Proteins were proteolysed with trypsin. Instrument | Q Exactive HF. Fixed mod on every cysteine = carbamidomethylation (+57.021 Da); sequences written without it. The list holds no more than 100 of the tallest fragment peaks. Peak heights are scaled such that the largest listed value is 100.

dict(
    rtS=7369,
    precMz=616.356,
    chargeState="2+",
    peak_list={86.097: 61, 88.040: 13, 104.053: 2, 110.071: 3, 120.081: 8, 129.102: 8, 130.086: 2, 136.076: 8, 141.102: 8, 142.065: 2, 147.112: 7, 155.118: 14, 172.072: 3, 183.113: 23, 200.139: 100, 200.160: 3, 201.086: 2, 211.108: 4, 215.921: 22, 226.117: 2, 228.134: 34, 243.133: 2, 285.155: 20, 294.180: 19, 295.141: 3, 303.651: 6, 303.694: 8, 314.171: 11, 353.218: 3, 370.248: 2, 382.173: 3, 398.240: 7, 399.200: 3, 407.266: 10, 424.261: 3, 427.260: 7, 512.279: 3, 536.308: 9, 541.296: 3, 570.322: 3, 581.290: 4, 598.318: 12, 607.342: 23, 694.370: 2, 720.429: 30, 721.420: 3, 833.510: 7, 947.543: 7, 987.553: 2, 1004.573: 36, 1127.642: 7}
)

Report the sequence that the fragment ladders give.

The precursor m/z of 616.356 at charge 2+ translates to a neutral mass of 1230.697 Da.

y ladder, starting at 19.018 for water plus a proton, read from the C-terminus:
y1 147.112: +128.094 = K
y2 294.180: +147.068 = F
y3 407.266: +113.086 = L/I
y4 536.308: +129.042 = E
y5 607.342: +71.034 = A
y6 720.429: +113.087 = L/I
y7 833.510: +113.081 = L/I
y8 947.543: +114.033 = N
y9 1004.573: +57.030 = G
MH+ minus the last y ion: 227.13 = possibly A + R, or L/I + N, or Q + V

b ladder from the N-terminus, baseline proton = 1.007:
b2 228.134: +227.127 = possibly A + R, or L/I + N, or Q + V
b3 285.155: +57.021 = G
b4 399.200: +114.045 = N
b5 512.279: +113.079 = L/I

That gives {227.127}GNLLAELFK; these steps do not settle the rest. Read L as L or I.

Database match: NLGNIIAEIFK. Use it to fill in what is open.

NL accounts for the 227.127 gap (calc. 227.127).
The peptide's calculated mass is 1230.697 Da.

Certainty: high
Fragment assignments: 86.097 [imm L/I]; 120.081 [imm F]; 129.102 [y1-H2O]; 130.086 [y1-NH3]; 147.112 [y1]; 172.072 [internal GN]; 200.139 [a2]; 201.086 [internal AE]; 211.108 [b2-NH3]; 228.134 [b2]; 243.133 [internal EI]; 285.155 [b3]; 294.180 [y2]; 314.171 [internal IAE]; 382.173 [b4-NH3]; 398.240 [internal LGNI]; 399.200 [b4]; 407.266 [y3]; 512.279 [b5]; 536.308 [y4]; 607.342 [y5]; 720.429 [y6]; 833.510 [y7]; 947.543 [y8]; 987.553 [y9-NH3]; 1004.573 [y9]